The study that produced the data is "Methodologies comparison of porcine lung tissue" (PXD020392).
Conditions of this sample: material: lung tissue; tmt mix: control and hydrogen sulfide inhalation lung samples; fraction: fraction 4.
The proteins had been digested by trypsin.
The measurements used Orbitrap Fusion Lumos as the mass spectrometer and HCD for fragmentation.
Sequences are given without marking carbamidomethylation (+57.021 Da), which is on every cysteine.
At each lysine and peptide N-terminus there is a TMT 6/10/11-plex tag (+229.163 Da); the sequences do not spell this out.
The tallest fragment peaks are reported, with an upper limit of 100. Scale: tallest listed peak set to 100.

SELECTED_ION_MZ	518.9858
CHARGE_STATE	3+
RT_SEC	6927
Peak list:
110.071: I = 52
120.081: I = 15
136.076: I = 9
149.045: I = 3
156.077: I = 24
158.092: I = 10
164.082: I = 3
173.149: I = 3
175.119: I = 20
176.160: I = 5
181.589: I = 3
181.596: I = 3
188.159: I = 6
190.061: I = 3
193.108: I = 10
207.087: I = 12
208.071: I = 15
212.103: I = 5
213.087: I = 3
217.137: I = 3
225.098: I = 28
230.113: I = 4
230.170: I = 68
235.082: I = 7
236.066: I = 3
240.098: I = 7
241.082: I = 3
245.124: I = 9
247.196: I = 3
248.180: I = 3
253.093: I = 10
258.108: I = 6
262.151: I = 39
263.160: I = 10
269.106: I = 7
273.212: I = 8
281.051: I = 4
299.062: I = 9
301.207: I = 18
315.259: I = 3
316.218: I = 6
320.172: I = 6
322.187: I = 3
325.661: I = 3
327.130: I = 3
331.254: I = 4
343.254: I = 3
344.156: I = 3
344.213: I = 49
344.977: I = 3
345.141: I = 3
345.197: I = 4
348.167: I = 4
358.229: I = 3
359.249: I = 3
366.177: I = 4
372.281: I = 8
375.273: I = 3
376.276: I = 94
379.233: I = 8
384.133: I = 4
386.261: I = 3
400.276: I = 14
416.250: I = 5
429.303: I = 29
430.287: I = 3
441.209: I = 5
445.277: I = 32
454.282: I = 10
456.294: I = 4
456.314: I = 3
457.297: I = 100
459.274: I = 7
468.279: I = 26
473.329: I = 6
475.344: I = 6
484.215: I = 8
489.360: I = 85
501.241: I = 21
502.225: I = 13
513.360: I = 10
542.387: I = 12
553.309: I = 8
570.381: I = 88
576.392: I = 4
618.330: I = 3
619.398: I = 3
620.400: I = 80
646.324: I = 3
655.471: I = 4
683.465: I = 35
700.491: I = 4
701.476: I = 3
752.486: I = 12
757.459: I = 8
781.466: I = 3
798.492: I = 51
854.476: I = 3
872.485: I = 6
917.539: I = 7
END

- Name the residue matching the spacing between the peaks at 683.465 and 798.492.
  The difference is 115.027, which corresponds to asparagine (N) with deamidation, residue mass 115.027.

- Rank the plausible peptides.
  NLLLN(deam)HMIK
Conf.: 99%

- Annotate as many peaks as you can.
  376.276: y1
489.360: y2
620.400: y3
757.459: y4
379.233: y4^2+
872.485: y5
344.213: b1
457.297: b2
570.381: b3
683.465: b4
798.492: b5
468.279: b6^2+
359.249: y1-NH3
781.466: b5-NH3
917.539: b6-H2O
459.274: b6-H2O^2+
316.218: a1
429.303: a2
542.387: a3
655.471: a4
225.098: int. N(deam)H-CO
253.093: int. N(deam)H
269.106: int. HM
366.177: int. LN(deam)H
384.133: int. N(deam)HM
110.071: immonium H
230.170: cleaved tag

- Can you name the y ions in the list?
  y1, y2, y3, y4 and y5.

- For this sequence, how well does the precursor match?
  The calculated value is m/z 518.9862, and the resulting error is -0.9 ppm.

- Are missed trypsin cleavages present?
  Zero.